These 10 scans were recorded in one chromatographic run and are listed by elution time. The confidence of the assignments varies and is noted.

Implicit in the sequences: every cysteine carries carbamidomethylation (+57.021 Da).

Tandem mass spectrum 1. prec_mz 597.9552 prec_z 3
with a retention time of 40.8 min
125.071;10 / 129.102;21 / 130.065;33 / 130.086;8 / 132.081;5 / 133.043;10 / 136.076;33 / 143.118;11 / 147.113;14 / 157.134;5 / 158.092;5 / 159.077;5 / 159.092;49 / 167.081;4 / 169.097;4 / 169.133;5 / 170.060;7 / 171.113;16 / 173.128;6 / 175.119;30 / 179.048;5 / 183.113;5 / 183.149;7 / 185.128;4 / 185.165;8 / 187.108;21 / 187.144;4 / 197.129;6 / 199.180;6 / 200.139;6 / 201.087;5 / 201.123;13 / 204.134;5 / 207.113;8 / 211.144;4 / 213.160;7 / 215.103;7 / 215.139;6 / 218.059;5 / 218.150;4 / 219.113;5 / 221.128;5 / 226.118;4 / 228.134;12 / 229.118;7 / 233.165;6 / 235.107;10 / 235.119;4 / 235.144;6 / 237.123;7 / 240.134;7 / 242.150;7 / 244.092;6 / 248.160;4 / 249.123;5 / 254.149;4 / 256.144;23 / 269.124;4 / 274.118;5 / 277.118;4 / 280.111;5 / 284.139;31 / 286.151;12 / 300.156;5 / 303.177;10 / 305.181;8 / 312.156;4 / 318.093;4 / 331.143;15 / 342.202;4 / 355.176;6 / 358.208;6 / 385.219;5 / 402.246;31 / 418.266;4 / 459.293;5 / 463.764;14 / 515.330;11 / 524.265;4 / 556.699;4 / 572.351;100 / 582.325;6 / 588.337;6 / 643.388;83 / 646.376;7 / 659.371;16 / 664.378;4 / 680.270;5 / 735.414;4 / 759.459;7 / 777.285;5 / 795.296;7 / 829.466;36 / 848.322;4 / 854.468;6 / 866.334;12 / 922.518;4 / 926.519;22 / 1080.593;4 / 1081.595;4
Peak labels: 175.12 (y1), 303.18 (y2), 402.25 (y3), 515.33 (y4), 572.35 (y5), 643.39 (y6), 829.47 (y7), 926.52 (y8), 463.76 (y8++), 171.11 (b2), 331.14 (b3), 680.27 (b6), 795.30 (b7), 866.33 (b8), 158.09 (y1-NH3), 286.15 (y2-NH3), 385.22 (y3-NH3), 777.29 (b7-H2O), 848.32 (b8-H2O), 143.12 (a2), 169.10 (internal AP), 185.17 (internal IV-CO), 200.14 (internal VQ-CO), 207.11 (internal FS-CO), 213.16 (internal IV), 218.06 (internal GC), 228.13 (internal VQ), 235.11 (internal FS), 242.15 (internal AGI), 256.14 (internal PW-CO), 284.14 (internal PW), 318.09 (internal SDD), 355.18 (internal APW), 133.04 (imm(C(cam))), 159.09 (imm(W))
Assignment: LGCFSDDAPWAGIVQR
Est. probability: 99%
Calculated monoisotopic mass: 1790.8410 Da
Mass error: +1.5 ppm
Matched intensity: 58%
Cleavages seen: 12 of 15

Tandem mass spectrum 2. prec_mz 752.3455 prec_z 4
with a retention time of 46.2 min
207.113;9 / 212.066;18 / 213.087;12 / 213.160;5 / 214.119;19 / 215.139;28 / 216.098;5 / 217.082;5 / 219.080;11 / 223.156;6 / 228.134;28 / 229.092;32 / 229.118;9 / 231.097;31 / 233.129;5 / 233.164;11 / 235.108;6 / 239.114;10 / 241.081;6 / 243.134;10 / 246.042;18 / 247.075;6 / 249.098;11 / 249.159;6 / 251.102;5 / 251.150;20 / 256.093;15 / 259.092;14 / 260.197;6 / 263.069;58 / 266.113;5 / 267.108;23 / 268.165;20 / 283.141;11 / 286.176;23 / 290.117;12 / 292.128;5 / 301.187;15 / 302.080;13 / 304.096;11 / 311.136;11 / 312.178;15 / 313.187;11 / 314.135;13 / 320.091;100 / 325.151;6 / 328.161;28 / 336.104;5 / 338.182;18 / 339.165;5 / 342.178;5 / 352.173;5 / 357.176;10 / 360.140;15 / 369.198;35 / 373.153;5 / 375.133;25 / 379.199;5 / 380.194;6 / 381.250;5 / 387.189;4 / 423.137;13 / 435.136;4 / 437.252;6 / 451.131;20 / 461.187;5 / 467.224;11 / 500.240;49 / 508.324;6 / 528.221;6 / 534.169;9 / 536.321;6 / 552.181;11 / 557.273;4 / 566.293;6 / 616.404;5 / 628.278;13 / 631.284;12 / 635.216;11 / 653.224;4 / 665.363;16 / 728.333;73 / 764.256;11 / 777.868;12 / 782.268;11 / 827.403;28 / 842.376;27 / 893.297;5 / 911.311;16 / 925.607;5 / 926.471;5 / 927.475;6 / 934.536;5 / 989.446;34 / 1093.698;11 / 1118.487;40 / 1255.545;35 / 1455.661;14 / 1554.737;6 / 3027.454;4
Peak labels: 312.18 (y2), 369.20 (y3), 500.24 (y4), 631.28 (y5), 728.33 (y6), 842.38 (y7), 989.45 (y8), 1118.49 (y9), 1255.55 (y10), 628.28 (y10++), 1455.66 (y12), 1554.74 (y13), 777.87 (y13++), 827.40 (y14++), 263.07 (b2), 320.09 (b3), 451.13 (b4), 552.18 (b5), 653.22 (b6), 782.27 (b7), 911.31 (b8), 352.17 (y3-NH3), 256.09 (b3-CH4SO), 302.08 (b3-H2O), 534.17 (b5-H2O), 635.22 (b6-H2O), 764.26 (b7-H2O), 893.30 (b8-H2O), 423.14 (a4), 213.09 (internal TE-H2O), 214.12 (internal NV), 215.14 (internal EL-CO), 223.16 (internal LH-CO), 228.13 (internal LN), 229.09 (internal NN), 231.10 (internal TE), 239.11 (internal HE-CO), 241.08 (internal EE-H2O), 243.13 (internal EL), 249.10 (internal HE-H2O), 251.15 (internal LH), 259.09 (internal EE), 267.11 (internal HE), 268.17 (internal VVS-H2O), 286.18 (internal VVS), 290.12 (internal GMT), 313.19 (internal NVV), 328.16 (internal NNV), 336.10 (internal M(ox)GM), 338.18 (internal SLH), 339.17 (internal ELN-H2O), 342.18 (internal LNN), 357.18 (internal ELN), 360.14 (internal TEE), 380.19 (internal LHE), 437.25 (internal VSLH), 461.19 (internal TTEE), 467.22 (internal SLHE), 528.22 (internal HEFN)
Assignment: DM(ox)GMTTEELNNVVVSLHEFNPMMGHR selected as M+2
Est. probability: 90%
Calculated monoisotopic mass: 3003.3347 Da
Matched intensity: 77%
Cleavages seen: 19 of 25

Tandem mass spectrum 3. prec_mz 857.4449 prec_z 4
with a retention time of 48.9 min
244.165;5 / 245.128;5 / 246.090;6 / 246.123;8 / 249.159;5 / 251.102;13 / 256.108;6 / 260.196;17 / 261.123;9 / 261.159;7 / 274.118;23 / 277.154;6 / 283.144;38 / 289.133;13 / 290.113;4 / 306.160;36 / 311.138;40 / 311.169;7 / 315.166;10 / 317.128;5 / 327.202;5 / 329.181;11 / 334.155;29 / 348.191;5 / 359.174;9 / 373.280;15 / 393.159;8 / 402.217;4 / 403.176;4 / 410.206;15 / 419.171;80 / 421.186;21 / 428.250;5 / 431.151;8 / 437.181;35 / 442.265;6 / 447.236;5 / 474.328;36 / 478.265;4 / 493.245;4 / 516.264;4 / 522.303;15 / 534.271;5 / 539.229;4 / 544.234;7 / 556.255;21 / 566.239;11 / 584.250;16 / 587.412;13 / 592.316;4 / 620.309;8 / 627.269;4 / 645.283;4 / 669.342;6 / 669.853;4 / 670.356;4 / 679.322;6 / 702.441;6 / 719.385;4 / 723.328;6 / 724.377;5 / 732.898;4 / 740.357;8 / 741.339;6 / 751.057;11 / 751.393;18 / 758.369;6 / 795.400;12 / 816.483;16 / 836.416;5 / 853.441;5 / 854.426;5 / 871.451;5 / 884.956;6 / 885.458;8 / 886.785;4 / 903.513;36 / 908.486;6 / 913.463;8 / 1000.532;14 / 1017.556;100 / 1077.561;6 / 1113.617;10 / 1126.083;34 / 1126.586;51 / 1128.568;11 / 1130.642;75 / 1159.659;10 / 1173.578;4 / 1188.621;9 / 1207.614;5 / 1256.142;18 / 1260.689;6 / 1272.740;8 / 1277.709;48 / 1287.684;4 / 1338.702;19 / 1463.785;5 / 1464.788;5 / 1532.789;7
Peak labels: 522.30 (y4), 795.40 (y7), 908.49 (y8), 1128.57 (y10), 1338.70 (y12), 669.85 (y12++), 1532.79 (y14), 884.96 (y16++), 1077.56 (y21++), 1126.08 (y22++), 751.06 (y22+++), 1207.61 (y23++), 1256.14 (y24++), 886.79 (y25+++), 311.14 (b2), 410.21 (b3), 620.31 (b5-NH3), 283.14 (a2), 670.36 (y12++ iso1), 751.39 (y22+++ iso1), 885.46 (y16++ iso1), 1126.59 (y22++ iso1)
Assignment: FYVLNMFPYPSGAGLHVGHPLGYIASDIYAR selected as M+1
Est. probability: 70%
Next best: FYVLN(deam)MFPYPSGAGLHVGHPLGYIASDIYAR, probability 20%

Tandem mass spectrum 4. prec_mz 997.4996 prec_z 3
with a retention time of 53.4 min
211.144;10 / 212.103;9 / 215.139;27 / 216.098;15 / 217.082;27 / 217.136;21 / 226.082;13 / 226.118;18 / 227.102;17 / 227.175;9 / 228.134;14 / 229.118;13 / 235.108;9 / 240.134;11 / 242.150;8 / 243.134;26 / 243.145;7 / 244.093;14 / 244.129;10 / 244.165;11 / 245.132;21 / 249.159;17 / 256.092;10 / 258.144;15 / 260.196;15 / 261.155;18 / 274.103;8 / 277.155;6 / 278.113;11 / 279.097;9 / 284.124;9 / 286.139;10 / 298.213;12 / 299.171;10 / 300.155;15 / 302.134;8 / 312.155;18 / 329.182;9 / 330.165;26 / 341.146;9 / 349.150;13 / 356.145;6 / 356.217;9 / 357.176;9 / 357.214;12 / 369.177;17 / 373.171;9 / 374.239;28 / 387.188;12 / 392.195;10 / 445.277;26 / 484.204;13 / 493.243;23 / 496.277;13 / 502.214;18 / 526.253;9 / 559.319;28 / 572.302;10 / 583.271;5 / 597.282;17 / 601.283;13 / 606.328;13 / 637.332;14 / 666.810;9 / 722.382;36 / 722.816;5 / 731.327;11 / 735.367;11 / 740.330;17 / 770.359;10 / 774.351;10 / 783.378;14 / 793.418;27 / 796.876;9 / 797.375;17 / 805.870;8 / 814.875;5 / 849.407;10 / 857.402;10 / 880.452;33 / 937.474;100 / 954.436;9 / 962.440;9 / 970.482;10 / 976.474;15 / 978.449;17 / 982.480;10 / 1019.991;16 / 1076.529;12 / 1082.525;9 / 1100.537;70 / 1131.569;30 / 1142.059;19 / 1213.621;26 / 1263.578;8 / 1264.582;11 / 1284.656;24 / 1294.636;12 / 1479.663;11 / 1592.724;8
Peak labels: 260.20 (y2), 374.24 (y3), 445.28 (y4), 559.32 (y5), 722.38 (y6), 793.42 (y7), 880.45 (y8), 937.47 (y9), 1100.54 (y10), 1213.62 (y11), 1284.66 (y12), 215.14 (b2), 329.18 (b3), 572.30 (b5), 735.37 (b6), 849.41 (b7), 978.45 (b8), 1263.58 (b11), 1479.66 (b13), 740.33 (b13++), 796.88 (b14++), 357.21 (y3-NH3), 1082.53 (y10-H2O), 312.16 (b3-NH3), 666.81 (b12-H2O++), 731.33 (b13-H2O++), 1264.58 (b23-NH3++), 216.10 (internal TN), 217.08 (internal SE), 226.08 (internal NE-H2O), 227.18 (internal LL), 228.13 (internal NI), 235.11 (internal AY), 240.13 (internal GLS-H2O), 243.13 (internal EL), 243.15 (internal NK), 244.09 (internal NE), 244.13 (internal KD), 249.16 (internal LY-CO), 258.14 (internal GLS), 277.16 (internal LY), 278.11 (internal YN), 279.10 (internal DY), 286.14 (internal N(deam)GL), 298.21 (internal LLA), 299.17 (internal ANI), 330.17 (internal LSE), 349.15 (internal AYN), 356.22 (internal ELL), 373.17 (internal N(deam)GLS), 387.19 (internal GLSE), 797.38 (b14++ iso1)
Assignment: LTNKDYNEN(deam)GLSELLALYGSAYNANIK selected as M+1
Est. probability: 90%
Calculated monoisotopic mass: 2988.4716 Da
Matched intensity: 61%
Cleavages seen: 20 of 26

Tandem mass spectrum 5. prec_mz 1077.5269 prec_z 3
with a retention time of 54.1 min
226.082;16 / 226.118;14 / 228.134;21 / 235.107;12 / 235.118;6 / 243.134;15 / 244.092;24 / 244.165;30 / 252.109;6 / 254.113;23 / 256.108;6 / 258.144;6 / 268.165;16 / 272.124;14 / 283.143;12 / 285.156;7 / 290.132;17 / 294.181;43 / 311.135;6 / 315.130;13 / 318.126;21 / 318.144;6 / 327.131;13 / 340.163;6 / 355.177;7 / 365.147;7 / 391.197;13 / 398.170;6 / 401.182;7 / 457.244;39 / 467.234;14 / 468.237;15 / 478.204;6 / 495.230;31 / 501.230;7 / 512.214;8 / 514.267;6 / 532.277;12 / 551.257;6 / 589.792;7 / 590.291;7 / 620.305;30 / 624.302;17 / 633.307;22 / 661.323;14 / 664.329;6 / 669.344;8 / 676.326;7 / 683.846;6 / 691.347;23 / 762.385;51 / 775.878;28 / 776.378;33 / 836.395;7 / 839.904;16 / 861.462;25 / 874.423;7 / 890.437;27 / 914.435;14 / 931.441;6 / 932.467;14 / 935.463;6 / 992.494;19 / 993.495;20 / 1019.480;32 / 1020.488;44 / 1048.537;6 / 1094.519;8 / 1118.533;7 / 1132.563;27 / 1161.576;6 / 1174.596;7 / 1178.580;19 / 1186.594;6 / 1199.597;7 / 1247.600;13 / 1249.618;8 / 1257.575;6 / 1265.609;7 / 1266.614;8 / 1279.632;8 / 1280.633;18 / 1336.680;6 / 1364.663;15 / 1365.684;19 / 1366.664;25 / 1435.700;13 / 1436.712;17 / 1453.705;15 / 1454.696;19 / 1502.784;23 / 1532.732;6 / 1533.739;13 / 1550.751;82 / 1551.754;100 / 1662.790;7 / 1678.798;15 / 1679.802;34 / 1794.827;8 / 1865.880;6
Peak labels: 294.18 (y2), 457.24 (y3), 620.31 (y4), 691.35 (y5), 890.44 (y7), 1019.48 (y8), 1132.56 (y9), 1279.63 (y10), 1366.66 (y11), 683.85 (y11++), 1453.71 (y12), 1550.75 (y13), 775.88 (y13++), 1679.80 (y14), 495.23 (b4), 762.39 (b7), 861.46 (b8), 992.49 (b9), 1178.58 (b10), 589.79 (b10++), 1265.61 (b11), 633.31 (b11++), 1364.66 (b12), 1435.70 (b13), 1678.80 (b15), 839.90 (b15++), 1533.74 (y13-NH3), 226.12 (b2-H2O), 340.16 (b3-H2O), 478.20 (b4-NH3), 1247.60 (b11-H2O), 624.30 (b11-H2O++), 1532.73 (b14-NH3), 467.23 (a4), 1336.68 (a12), 226.08 (internal NE-H2O), 235.11 (internal SF), 235.12 (internal HP), 243.13 (internal LE), 244.09 (internal NE), 252.11 (internal NH), 254.11 (internal PSS-H2O), 258.14 (internal SVA), 268.17 (internal PAV), 272.12 (internal PSS), 285.16 (internal VAN), 290.13 (internal MW-CO), 315.13 (internal ANE), 318.13 (internal MW), 327.13 (internal YY), 398.17 (internal AYY), 532.28 (internal PSSFL), 590.29 (b10++ iso1), 776.38 (y13++ iso1), 993.50 (b9 iso1), 1020.49 (y8 iso1), 1266.61 (b11 iso1), 1280.63 (y10 iso1), 1436.71 (b13 iso1), 1454.70 (y12 iso1), 1551.75 (y13 iso1)
Assignment: DKNHPAVVMWSVANEPSSFLEQAAYYFK selected as M+2
Est. probability: 99%
Calculated monoisotopic mass: 3227.5386 Da
Matched intensity: 77%
Cleavages seen: 20 of 27

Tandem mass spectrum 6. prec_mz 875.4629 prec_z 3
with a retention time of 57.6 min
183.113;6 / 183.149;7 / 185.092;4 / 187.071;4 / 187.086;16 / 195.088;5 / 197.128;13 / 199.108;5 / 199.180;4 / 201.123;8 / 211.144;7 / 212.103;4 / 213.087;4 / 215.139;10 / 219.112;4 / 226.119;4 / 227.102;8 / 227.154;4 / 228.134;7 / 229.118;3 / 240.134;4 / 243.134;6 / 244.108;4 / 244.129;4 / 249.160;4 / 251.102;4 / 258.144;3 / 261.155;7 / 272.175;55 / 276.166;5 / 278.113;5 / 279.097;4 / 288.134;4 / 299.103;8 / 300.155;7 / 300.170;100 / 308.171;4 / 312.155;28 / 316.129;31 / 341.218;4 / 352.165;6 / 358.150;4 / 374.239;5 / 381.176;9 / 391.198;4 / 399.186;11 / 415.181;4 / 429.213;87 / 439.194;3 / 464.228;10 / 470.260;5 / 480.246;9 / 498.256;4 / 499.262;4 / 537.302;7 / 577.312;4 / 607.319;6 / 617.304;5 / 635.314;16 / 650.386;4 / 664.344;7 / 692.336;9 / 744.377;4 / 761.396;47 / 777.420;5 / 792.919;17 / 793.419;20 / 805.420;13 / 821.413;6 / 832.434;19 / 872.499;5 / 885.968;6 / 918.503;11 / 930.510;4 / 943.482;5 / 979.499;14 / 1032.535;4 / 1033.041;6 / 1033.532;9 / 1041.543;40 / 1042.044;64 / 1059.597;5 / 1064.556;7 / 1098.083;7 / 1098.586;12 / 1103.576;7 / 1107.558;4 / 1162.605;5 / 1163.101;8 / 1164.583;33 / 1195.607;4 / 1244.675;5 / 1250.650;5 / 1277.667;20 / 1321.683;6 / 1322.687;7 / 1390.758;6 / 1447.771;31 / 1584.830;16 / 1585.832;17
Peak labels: 276.17 (y2), 212.10 (y3++), 664.34 (y6), 761.40 (y7), 832.43 (y8), 979.50 (y9), 1107.56 (y10), 1164.58 (y11), 1277.67 (y12), 1390.76 (y13), 1447.77 (y14), 1584.83 (y15), 792.92 (y15++), 885.97 (y17++), 943.48 (y18++), 1041.54 (y20++), 1098.08 (y21++), 1162.61 (y22++), 300.17 (b2), 429.21 (b3), 744.38 (y7-NH3), 1032.54 (y20-H2O++), 272.18 (a2), 183.15 (internal IP-CO), 195.09 (internal HG), 197.13 (internal PV), 211.14 (internal IP), 215.14 (internal EI-CO), 219.11 (internal FA), 240.13 (internal APA), 243.13 (internal EI), 288.13 (internal WE-CO), 308.17 (internal HGL), 312.16 (internal PVD), 316.13 (internal WE), 341.22 (internal GLLG), 399.19 (internal PVDS), 439.19 (internal DSVH), 498.26 (internal PVDSV), 635.31 (internal PVDSVH), 793.42 (y15++ iso1), 1033.04 (y20-H2O++ iso1), 1042.04 (y20++ iso1), 1098.59 (y21++ iso1), 1163.10 (y22++ iso1), 1585.83 (y15 iso1)
Assignment: IWEIPVDSVHGLLGQFAPAIGM(ox)TR selected as M+1
Est. probability: 90%
Next best: IWEIPVDSVHGLLGQFAP(ox)AIGMTR selected as M+1, probability 10%
Calculated monoisotopic mass: 2622.3628 Da
Matched intensity: 72%
Cleavages seen: 17 of 23

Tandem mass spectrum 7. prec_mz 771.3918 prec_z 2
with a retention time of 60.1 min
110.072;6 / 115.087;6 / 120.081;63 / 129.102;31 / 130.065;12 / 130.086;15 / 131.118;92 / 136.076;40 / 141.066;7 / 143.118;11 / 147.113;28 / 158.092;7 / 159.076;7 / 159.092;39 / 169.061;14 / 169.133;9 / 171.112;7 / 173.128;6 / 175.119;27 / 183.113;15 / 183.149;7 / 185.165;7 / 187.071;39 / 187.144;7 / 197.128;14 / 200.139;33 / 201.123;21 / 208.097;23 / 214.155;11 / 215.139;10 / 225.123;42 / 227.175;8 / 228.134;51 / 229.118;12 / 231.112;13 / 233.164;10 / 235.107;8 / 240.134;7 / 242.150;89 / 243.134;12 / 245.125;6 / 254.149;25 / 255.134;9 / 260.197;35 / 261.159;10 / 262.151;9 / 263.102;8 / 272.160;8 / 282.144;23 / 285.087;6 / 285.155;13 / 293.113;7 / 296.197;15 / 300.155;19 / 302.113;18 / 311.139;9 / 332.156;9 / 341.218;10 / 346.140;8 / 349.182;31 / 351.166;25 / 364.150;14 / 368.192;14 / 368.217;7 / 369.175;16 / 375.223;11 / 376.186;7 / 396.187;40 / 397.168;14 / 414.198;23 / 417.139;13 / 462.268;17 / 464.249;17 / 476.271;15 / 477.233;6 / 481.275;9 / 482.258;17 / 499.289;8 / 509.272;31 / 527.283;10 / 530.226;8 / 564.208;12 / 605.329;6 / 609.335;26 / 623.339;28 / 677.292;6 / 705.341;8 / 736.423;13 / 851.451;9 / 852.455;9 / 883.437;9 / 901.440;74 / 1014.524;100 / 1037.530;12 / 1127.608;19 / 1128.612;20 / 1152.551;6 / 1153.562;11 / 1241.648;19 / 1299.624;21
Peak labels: 147.11 (y1), 260.20 (y2), 375.22 (y3), 476.27 (y4), 623.34 (y5), 736.42 (y6), 851.45 (y7), 1037.53 (y8), 1152.55 (y9), 1299.62 (y10), 242.15 (b2), 129.10 (y1-H2O), 130.09 (y1-NH3), 605.33 (y5-H2O), 705.34 (y11-H2O++), 225.12 (b2-NH3), 214.16 (a2), 346.14 (internal FTD-H2O), 364.15 (internal FTD), 376.19 (internal DIF), 417.14 (internal DWD), 477.23 (internal DIFT), 530.23 (internal DWDI), 564.21 (internal FDWD), 120.08 (imm(F)), 159.09 (imm(W)), 852.46 (y7 iso1), 1153.56 (y9 iso1)
Assignment: LQFDWDIFTDLK selected as M+1
Est. probability: 99%
Calculated monoisotopic mass: 1539.7609 Da
Matched intensity: 30%
Cleavages seen: 10 of 11

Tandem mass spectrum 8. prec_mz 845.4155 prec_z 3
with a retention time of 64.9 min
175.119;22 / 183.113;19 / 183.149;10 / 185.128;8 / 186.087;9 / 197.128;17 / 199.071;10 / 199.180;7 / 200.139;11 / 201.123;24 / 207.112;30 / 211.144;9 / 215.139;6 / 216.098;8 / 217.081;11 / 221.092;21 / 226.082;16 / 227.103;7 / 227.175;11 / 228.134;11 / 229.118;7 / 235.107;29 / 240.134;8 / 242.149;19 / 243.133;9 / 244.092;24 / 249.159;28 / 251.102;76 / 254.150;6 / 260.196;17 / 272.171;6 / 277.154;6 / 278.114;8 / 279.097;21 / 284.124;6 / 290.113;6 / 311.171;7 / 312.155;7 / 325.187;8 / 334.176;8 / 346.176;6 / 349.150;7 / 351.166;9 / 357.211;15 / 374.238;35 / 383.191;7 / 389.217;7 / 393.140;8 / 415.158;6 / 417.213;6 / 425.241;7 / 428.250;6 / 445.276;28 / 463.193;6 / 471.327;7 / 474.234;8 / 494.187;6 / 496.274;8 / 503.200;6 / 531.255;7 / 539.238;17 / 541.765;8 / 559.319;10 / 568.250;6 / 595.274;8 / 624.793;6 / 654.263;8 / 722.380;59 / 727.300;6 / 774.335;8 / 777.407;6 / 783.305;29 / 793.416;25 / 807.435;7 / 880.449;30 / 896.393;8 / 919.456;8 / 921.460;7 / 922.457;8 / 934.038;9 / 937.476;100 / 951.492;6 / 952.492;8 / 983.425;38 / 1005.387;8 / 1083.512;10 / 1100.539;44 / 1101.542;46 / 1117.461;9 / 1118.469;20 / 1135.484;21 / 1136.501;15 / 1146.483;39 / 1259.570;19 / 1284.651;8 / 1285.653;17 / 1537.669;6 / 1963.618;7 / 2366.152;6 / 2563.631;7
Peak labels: 260.20 (y2), 374.24 (y3), 445.28 (y4), 559.32 (y5), 722.38 (y6), 793.42 (y7), 880.45 (y8), 937.48 (y9), 1100.54 (y10), 1284.65 (y12), 279.10 (b2), 393.14 (b3), 1135.48 (b10), 357.21 (y3-NH3), 428.25 (y4-NH3), 919.46 (y9-H2O), 1083.51 (y10-NH3), 541.77 (y10-H2O++), 1005.39 (b9-NH3), 1118.47 (b10-NH3), 251.10 (a2), 216.10 (internal GSA), 334.18 (internal LYG), 349.15 (internal AYN), 415.16 (internal NENG), 463.19 (internal YNAN), 1101.54 (y10 iso1), 1285.65 (y12 iso1)
Assignment: DYNENGLSELLALYGSAYNANIK selected as M+2
Est. probability: 98%
Calculated monoisotopic mass: 2531.2180 Da
Matched intensity: 44%
Cleavages seen: 13 of 22

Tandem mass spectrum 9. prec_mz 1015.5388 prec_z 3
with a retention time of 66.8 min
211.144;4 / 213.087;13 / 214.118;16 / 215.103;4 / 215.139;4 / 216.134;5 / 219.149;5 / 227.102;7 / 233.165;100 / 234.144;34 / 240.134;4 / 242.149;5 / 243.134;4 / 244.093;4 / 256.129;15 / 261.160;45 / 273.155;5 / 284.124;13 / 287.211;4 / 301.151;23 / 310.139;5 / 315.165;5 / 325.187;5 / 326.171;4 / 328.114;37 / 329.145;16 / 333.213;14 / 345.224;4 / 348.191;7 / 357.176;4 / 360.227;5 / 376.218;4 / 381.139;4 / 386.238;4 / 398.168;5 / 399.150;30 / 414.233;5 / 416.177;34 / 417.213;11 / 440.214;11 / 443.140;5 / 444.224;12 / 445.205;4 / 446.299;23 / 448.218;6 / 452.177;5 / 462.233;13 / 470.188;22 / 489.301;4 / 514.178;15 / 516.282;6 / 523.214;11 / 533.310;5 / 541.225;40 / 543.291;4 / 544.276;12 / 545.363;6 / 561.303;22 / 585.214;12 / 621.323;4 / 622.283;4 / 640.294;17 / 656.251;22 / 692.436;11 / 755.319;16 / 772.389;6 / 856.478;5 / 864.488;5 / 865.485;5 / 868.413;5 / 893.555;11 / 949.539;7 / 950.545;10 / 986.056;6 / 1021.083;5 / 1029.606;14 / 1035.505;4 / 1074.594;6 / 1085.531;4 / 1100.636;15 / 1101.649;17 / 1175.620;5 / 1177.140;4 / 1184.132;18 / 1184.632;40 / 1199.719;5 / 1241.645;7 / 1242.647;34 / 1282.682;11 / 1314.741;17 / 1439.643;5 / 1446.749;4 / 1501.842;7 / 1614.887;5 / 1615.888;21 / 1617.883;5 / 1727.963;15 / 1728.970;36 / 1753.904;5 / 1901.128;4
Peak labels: 234.14 (y2), 333.21 (y3), 446.30 (y4), 545.36 (y5), 692.44 (y6), 1029.61 (y9), 1100.64 (y10), 1199.72 (y11), 1314.74 (y12), 949.54 (y18++), 1184.13 (y23++), 1241.65 (y24++), 261.16 (b2), 348.19 (b3), 462.23 (b4), 561.30 (b5), 216.13 (y2-H2O), 215.14 (y4-NH3++), 1175.62 (y23-NH3++), 444.22 (b4-H2O), 445.21 (b4-NH3), 543.29 (b5-H2O), 544.28 (b5-NH3), 233.17 (a2), 533.31 (a5), 301.15 (internal SNV), 315.17 (internal ISN), 328.11 (internal DPD), 329.15 (internal NVD), 360.23 (internal IFV), 399.15 (internal PDDA), 414.23 (internal ISNV), 416.18 (internal SNVD), 443.14 (internal DPDD), 470.19 (internal PDDAA), 1184.63 (y23++ iso1)
Assignment: FISNVDPDDAAGVLNSIDVAHSIFVLVSK selected as M+2
Est. probability: 95%
Calculated monoisotopic mass: 3041.5710 Da
Matched intensity: 53%
Cleavages seen: 15 of 28
From protein: Glucose-6-phosphate isomerase (pgi, A0A414UVB9)

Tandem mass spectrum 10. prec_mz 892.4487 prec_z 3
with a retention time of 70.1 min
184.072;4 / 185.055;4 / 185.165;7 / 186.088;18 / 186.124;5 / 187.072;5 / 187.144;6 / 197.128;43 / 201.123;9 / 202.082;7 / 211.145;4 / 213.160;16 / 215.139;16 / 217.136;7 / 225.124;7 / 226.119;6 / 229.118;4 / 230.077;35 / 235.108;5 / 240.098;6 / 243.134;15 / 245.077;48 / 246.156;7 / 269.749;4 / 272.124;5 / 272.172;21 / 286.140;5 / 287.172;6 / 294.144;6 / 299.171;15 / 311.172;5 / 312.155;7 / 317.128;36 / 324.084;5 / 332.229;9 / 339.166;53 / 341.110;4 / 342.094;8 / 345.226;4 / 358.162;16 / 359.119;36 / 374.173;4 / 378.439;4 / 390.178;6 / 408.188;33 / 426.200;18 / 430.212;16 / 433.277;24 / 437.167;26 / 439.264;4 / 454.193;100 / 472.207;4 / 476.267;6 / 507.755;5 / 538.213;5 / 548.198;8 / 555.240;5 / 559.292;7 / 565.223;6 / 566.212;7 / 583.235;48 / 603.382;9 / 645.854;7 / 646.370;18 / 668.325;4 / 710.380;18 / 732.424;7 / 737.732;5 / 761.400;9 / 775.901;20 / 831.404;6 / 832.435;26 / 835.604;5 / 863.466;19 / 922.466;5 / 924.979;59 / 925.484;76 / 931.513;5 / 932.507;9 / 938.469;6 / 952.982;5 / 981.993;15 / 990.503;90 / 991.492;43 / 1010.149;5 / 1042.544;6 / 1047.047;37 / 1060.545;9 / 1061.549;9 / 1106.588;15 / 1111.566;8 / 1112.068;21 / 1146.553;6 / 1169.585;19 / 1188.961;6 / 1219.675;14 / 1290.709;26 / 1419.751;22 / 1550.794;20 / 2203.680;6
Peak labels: 246.16 (y2), 345.23 (y3), 476.27 (y4), 646.37 (y6), 761.40 (y7), 832.44 (y8), 931.51 (y9), 1060.55 (y10), 243.13 (b2), 1042.54 (y10-H2O), 225.12 (b2-H2O), 215.14 (a2), 1061.55 (y10 iso1)
Assignment: IECVEGVENIDEIIEVADGIMVAR selected as M+2
Est. probability: 85%
Calculated monoisotopic mass: 2672.3037 Da
Matched intensity: 9%
Cleavages seen: 9 of 23

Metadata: Protease for the digest: trypsin. Setup: Q Exactive, HCD.